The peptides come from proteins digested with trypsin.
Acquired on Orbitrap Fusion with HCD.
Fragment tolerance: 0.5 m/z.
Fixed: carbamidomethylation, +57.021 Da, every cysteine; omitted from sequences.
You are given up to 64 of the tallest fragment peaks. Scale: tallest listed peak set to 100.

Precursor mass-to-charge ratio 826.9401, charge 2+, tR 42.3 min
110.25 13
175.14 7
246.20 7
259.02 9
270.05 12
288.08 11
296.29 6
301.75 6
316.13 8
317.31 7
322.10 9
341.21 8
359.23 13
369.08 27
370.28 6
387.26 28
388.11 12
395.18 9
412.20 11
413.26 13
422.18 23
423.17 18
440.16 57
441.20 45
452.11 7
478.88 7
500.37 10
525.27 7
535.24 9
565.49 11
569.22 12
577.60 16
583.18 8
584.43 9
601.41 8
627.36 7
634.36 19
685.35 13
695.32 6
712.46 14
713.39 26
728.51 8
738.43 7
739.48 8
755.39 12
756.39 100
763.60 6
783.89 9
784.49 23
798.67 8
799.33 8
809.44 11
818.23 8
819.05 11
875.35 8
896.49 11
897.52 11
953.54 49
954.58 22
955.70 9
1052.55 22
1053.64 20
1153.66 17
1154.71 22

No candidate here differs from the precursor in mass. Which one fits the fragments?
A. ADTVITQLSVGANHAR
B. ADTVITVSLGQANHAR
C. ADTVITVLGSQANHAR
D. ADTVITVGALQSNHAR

Answer: D
Ion matches (b and y): 10 for A, 11 for B, 11 for C and 14 for D.

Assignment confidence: 0.99
Peak labels: y1+ = 175.14, y2+ = 246.20, y5+ = 584.43, y6+ = 712.46, y8+ = 896.49, y9+ = 953.54, y10+ = 1052.55, y11+ = 1153.66, y11++ = 577.60, b3+ = 288.08, b4+ = 387.26, b5+ = 500.37, b6+ = 601.41, y6-NH3+ = 695.32, b8-H2O+ = 739.48, a4+ = 359.23, parent-H2O++ = 818.23, imm(H) = 110.25, y9+ isotope = 954.58